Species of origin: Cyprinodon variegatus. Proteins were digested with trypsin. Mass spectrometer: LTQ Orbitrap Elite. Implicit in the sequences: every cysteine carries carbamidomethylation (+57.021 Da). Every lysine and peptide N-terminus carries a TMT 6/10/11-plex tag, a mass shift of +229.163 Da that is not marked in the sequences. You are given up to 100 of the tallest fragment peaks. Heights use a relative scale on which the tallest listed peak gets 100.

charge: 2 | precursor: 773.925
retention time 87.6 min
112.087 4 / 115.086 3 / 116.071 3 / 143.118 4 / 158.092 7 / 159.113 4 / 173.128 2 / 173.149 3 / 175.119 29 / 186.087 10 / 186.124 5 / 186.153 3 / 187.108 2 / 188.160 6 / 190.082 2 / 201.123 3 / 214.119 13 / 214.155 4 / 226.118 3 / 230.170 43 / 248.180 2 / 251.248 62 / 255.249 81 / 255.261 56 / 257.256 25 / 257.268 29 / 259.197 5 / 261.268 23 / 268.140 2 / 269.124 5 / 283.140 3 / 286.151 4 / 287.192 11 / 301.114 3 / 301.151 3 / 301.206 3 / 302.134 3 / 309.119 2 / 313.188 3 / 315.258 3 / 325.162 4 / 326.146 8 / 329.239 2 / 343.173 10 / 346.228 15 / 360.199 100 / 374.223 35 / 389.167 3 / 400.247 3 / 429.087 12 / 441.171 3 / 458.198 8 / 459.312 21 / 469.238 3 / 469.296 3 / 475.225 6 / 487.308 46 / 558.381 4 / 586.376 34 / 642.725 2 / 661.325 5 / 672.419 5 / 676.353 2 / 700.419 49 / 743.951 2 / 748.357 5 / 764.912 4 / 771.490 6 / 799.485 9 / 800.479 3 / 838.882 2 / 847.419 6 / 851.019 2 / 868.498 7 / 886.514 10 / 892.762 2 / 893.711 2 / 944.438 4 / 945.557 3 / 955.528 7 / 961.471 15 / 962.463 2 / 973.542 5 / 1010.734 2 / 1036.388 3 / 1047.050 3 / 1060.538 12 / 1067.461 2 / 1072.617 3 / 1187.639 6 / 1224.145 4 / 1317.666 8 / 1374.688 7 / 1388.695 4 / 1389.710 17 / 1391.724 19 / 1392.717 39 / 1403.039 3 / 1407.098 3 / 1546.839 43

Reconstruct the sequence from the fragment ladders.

The precursor at m/z 773.925 with charge 2+ has a neutral mass of 1545.835 Da.

Take water plus a proton (19.018) as the start and read the y series from the C-terminus:
y1 175.119: +156.101 = R
y3 360.199: +185.080 = a mass that would fit A + N, or G + Q
y4 475.225: +115.026 = maybe D
y6 661.325: +186.100 = a mass that would fit S + V
y7 748.357: +87.032 = S
y8 847.419: +99.062 = V
y9 961.471: +114.052 = N
y10 1060.538: +99.067 = V
Subtracting the last y ion from MH+: 486.30 = a mass that would fit R + T, after taking off the terminal +229.16

Starting from a proton (1.007), the b series reads from the N-terminus:
b1 287.192: +286.185 = G with the terminal +229.16
b2 374.223: +87.031 = S
b3 487.308: +113.085 = L/I
b4 586.376: +99.068 = V
b5 700.419: +114.043 = N
b6 799.485: +99.066 = V
b7 886.514: +87.029 = S
b8 973.542: +87.028 = S
b9 1072.617: +99.075 = V
b10 1187.639: +115.022 = maybe D
Beyond the last b ion, up to the whole peptide (MH+, less water): 341.19 = residues left unassigned

Result: GSLVNVSSV<gap 115.022><gap 185.080>R, incomplete where a mass is shown. Any L could be I.

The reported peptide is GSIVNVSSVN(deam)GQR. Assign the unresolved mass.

N(deam) weighs 115.027, for the gap of 115.022.
GQ weighs 185.080, for the gap of 185.080.
The peptide's calculated mass is 1545.831 Da.

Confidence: 99%
Assigned peaks: 112.087 (R-17 immonium) | 158.092 (y1-17) | 159.113 (VS-28 internal) | 173.128 (SI-28 internal) | 175.119 (y1) | 186.087 (GQ internal) | 186.124 (VN-28 internal) | 187.108 (VS internal) | 201.123 (SI internal) | 214.119 (VN internal) | 230.170 (whole tag) | 259.197 (a1) | 283.140 (NVS-18 internal) | 286.151 (y2-17) | 287.192 (b1) | 301.114 (N(deam)GQ internal) | 301.151 (NVS internal) | 302.134 (SVN(deam) internal) | 313.188 (VNV internal) | 343.173 (y3-17) | 346.228 (a2) | 360.199 (y3) | 374.223 (b2) | 389.167 (SSVN(deam) internal) | 458.198 (y4-17) | 459.312 (a3) | 469.296 (b3-18) | 475.225 (y4) | 487.308 (b3) | 558.381 (a4) | 586.376 (b4) | 661.325 (y6) | 672.419 (a5) | 700.419 (b5) | 748.357 (y7) | 764.912 (p-18^2) | 771.490 (a6) | 799.485 (b6) | 847.419 (y8) | 868.498 (b7-18) | 886.514 (b7) | 944.438 (y9-17) | 945.557 (a8) | 955.528 (b8-18) | 961.471 (y9) | 973.542 (b8) | 1060.538 (y10) | 1072.617 (b9) | 1187.639 (b10) | 1546.839 (p)